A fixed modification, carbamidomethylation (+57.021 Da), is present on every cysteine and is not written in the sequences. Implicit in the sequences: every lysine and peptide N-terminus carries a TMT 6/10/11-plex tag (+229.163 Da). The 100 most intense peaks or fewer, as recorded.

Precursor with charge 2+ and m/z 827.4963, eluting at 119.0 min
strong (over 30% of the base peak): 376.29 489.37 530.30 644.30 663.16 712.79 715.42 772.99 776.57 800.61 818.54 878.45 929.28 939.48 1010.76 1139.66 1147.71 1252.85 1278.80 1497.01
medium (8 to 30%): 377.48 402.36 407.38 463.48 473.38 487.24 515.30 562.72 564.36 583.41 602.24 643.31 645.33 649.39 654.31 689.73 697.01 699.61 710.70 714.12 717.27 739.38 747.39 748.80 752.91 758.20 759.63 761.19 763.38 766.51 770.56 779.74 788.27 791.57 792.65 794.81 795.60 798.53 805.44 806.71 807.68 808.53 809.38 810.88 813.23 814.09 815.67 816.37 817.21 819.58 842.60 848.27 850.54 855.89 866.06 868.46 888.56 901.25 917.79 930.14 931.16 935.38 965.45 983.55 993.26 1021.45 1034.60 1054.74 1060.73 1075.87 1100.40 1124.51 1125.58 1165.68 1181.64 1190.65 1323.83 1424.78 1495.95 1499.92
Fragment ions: parent-H2O 2+ 818.54 | y7 1010.76 | y5 776.57 | y1 376.29 | b4 644.30 | b5 715.42 | y6 939.48 | y8 1139.66 | b6 878.45 | y2 489.37 | b9-H2O 1147.71 | b10 1278.80 | y9 1252.85 | y10 1323.83 | b3 515.30 | b7 965.45 | a3 487.24 | b2 402.36 | b9 1165.68 | b4 iso1 645.33 | b8-H2O 1034.60 | y1 iso1 377.48
Top candidate: TALEAYSSLIK
Est. probability: 0.99
Chemical formula: C70[13C]8H130N14[15N]2O22; Precursor error: +1.6 ppm; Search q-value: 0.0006; Order not fixed by the main ion series: S8-L9

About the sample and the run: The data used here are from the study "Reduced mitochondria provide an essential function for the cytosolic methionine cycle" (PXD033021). The sample is from Paratrimastix pyriformis. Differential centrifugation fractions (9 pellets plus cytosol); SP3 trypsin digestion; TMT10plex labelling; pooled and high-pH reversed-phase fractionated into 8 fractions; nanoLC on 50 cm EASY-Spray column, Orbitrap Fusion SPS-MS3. Digestion enzyme: trypsin. Acquisition details: instrument Orbitrap Fusion, fragmentation CID. The fragment scans are low resolution (about ±0.5 m/z).